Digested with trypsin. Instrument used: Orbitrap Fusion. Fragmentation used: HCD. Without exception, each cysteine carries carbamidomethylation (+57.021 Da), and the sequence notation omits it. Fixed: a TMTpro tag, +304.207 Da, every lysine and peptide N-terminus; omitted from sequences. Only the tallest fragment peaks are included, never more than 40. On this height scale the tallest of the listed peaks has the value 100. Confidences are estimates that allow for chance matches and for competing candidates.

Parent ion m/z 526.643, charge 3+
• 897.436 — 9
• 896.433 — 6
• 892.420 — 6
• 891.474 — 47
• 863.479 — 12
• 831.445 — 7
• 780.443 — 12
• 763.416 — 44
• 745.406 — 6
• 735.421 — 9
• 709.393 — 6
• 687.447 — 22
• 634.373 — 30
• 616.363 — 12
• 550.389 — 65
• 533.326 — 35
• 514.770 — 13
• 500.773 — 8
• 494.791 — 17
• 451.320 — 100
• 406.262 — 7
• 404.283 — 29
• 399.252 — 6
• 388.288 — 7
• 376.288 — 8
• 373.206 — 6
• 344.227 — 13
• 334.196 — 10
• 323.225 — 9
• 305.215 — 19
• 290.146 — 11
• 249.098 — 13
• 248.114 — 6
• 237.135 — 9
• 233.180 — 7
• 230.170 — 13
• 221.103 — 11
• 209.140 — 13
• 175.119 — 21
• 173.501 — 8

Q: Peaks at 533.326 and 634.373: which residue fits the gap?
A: Gap: 101.047 | Match: threonine (T) | Residue mass: 101.048

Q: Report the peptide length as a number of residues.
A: Peptide length = 8 residues.

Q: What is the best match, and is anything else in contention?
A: VETEQHVK
Assignment confidence: 0.99

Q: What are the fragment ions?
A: 451.320: y1, 550.389: y2, 687.447: y3, 344.227: y3^2+, 404.283: b1, 533.326: b2, 634.373: b3, 763.416: b4, 891.474: b5, 514.770: b6^2+, 616.363: b3-H2O, 745.406: b4-H2O, 376.288: a1, 735.421: a4, 863.479: a5, 209.140: HV-CO internal, 237.135: HV internal, 305.215: intact tag

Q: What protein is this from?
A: Arf-GAP with Rho-GAP domain, ANK repeat and PH domain-containing protein 1 (Arap1, A0A8I6AQA1), residues 1189 to 1196 (not unique: other genes encoding it, 1).

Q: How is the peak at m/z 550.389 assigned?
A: The peak at m/z 550.389 is the ion y2, which here means the last 2 residues (VK), charge 1+.